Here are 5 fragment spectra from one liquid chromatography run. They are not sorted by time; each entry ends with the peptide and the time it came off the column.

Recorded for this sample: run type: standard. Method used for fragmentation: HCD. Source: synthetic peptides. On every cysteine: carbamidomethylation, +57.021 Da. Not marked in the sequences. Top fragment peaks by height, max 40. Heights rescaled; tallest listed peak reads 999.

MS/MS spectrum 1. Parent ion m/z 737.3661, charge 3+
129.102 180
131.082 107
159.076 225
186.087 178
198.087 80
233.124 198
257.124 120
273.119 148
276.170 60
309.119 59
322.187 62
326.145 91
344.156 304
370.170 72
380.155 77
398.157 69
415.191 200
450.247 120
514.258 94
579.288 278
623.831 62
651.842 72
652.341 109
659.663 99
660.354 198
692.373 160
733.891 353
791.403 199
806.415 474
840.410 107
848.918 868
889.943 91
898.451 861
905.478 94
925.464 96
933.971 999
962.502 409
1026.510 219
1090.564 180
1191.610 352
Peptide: ASGQAVDDFKTQGVNIEQFR - confident, 99%
Annotated peaks: a2 at 131.082, b2 at 159.076, int. GQ at 186.087, b3-H2O at 198.087, int. GQA at 257.124, int. SGQ at 273.119, int. FK at 276.170, y2 at 322.187, b4-H2O at 326.145, b4 at 344.156, b5 at 415.191, y3 at 450.247, b6 at 514.258, y4 at 579.288, y11-NH3 2+ at 651.842, y11-NH3 2+ isotope at 652.341, y11 2+ at 660.354, y5 at 692.373, y12 2+ at 733.891, y13 2+ at 791.403, y6 at 806.415, y14-NH3 2+ at 840.410, y14 2+ at 848.918, y15-NH3 2+ at 889.943, y15 2+ at 898.451, y7 at 905.478, y16-NH3 2+ at 925.464, y16 2+ at 933.971, y8 at 962.502, y18 2+ at 1026.510, y9 at 1090.564, y10 at 1191.610
tR = 37.5 min

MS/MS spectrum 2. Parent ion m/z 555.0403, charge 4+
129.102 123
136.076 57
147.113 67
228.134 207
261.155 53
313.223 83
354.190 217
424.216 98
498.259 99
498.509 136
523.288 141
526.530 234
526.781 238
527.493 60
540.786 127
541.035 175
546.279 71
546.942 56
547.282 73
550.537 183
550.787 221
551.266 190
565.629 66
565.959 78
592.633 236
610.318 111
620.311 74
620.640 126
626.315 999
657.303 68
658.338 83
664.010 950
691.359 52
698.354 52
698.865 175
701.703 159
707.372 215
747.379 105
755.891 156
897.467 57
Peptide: GGLITHSRPYKGENPSVYNK - confident, 99%
Annotated peaks: y1-H2O at 129.102, imm(Y) at 136.076, y1 at 147.113, b3 at 228.134, y2 at 261.155, y6 2+ at 354.190, y3 at 424.216, y17 4+ at 498.259, y17 4+ isotope at 498.509, y4 at 523.288, y18 4+ at 526.530, y18 4+ isotope at 526.781, y19 4+ at 540.786, y19 4+ isotope at 541.035, y14 3+ at 546.942, parent-H2O 4+ at 550.537, parent-NH3 4+ at 550.787, b16 3+ at 565.629, b16 3+ isotope at 565.959, y15 3+ at 592.633, y5 at 610.318, y16 3+ at 626.315, y17 3+ at 664.010, y12 2+ at 698.354, b13 2+ at 698.865, y18 3+ at 701.703, y6 at 707.372, b14-NH3 2+ at 747.379, b14 2+ at 755.891, b17 2+ at 897.467
tR = 20.9 min

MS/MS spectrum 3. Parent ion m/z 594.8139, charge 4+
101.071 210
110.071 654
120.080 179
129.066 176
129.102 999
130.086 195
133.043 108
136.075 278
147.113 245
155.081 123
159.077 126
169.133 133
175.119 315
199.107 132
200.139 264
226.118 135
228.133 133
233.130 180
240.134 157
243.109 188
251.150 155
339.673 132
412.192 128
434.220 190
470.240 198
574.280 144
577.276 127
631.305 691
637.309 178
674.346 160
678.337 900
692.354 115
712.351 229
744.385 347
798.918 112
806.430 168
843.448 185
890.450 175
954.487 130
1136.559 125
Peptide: GANLIQHQKIHSNEKPFVCR - confident, 99%
Annotated peaks: a2 at 101.071, imm(H) at 110.071, imm(F) at 120.080, b2 at 129.066, imm(C(cam)) at 133.043, y1 at 175.119, int. NL-CO at 200.139, int. NL at 228.133, b3 at 243.109, int. IH at 251.150, y5 2+ at 339.673, y3 at 434.220, y10 2+ at 637.309, y16 3+ at 674.346, y5 at 678.337, y6 at 806.430, y14 2+ at 890.450, y15 2+ at 954.487, y9 at 1136.559
tR = 22.2 min

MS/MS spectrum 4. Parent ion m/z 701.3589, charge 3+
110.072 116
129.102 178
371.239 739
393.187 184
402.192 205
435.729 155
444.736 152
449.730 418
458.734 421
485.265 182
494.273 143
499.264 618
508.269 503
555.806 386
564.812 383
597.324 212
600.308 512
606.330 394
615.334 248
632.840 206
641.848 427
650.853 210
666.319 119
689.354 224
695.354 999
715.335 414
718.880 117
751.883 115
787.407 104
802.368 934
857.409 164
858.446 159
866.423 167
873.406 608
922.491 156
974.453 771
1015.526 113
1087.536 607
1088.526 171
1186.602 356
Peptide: EEKAAHHLVLTASDGGDPVR - confident, 99%
Annotated peaks: imm(H) at 110.072, y3 at 371.239, b7-H2O 2+ at 393.187, b7 2+ at 402.192, b8-H2O 2+ at 449.730, b8 2+ at 458.734, b9-H2O 2+ at 499.264, b9 2+ at 508.269, b10-H2O 2+ at 555.806, b10 2+ at 564.812, y6 at 600.308, b11-H2O 2+ at 606.330, b11 2+ at 615.334, b12-H2O 2+ at 641.848, b12 2+ at 650.853, b6 at 666.319, parent-H2O 3+ at 695.354, y7 at 715.335, y14 2+ at 718.880, b14 2+ at 751.883, y15 2+ at 787.407, y8 at 802.368, b17-H2O 2+ at 857.409, y17 2+ at 858.446, b17 2+ at 866.423, y9 at 873.406, y18 2+ at 922.491, y10 at 974.453, b9 at 1015.526, y11 at 1087.536, y12 at 1186.602
tR = 24.4 min

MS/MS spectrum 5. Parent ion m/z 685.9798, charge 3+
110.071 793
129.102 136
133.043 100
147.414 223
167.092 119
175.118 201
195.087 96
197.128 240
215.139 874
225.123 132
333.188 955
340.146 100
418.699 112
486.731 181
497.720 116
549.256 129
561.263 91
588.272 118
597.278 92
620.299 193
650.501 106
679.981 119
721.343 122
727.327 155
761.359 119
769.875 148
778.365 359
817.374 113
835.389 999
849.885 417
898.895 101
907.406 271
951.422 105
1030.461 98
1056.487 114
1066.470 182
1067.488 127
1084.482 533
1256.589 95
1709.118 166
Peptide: EIDCGPRQAGHGGTATDTGR - confident, 99%
Annotated peaks: imm(H) at 110.071, imm(C(cam)) at 133.043, int. GH-CO at 167.092, y1 at 175.118, int. GH at 195.087, a2 at 215.139, b2-H2O at 225.123, y3 at 333.188, b3-H2O at 340.146, y10 2+ at 486.731, y5 at 549.256, y6 at 620.299, parent-H2O 3+ at 679.981, y7 at 721.343, y16-NH3 2+ at 761.359, y16 2+ at 769.875, y8 at 778.365, y9-H2O at 817.374, y9 at 835.389, y17 2+ at 849.885, y18-NH3 2+ at 898.895, y18 2+ at 907.406, a10 at 1056.487, b10-H2O at 1066.470, b10 at 1084.482
tR = 13.6 min